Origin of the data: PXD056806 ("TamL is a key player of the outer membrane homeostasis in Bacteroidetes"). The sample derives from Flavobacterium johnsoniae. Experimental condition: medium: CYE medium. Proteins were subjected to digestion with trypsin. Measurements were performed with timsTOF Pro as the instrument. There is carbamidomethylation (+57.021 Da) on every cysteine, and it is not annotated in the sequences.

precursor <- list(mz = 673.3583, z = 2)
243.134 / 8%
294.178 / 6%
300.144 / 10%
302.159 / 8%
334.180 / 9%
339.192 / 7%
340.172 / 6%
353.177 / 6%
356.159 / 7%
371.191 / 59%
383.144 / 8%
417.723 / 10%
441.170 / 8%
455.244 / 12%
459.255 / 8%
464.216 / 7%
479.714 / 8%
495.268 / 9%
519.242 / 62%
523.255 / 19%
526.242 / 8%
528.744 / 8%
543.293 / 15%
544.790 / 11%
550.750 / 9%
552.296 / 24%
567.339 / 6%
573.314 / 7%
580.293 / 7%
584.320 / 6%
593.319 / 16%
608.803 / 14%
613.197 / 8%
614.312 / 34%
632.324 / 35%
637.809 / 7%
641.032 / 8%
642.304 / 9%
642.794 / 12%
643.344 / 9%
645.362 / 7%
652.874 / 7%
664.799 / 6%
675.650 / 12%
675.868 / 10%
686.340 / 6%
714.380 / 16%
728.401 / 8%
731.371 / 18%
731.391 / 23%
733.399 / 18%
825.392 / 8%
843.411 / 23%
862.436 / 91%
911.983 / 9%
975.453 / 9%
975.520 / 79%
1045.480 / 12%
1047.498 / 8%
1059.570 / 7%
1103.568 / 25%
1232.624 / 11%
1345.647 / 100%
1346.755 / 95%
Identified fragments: 519.242: y5, 632.324: y6 +I, 731.391: y7 +V, 862.436: y8 +M, 975.520: y9 +I, 1103.568: y10 +Q, 552.296: y10^2, 1232.624: y11 +E, 243.134: b2 +IE, 371.191: b3 +Q, 714.380: b6 +IMV, 614.312: y6-H2O, 543.293: y10-H2O^2, 353.177: b3-H2O
Leading candidate: IEQIMVIGEGEK, probability 0.99
Molecular formula: C58H100N14O20S | Theoretical neutral mass: 1344.6959 Da | Intensity explained: 43% | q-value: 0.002 | Observed mass: 1344.702 Da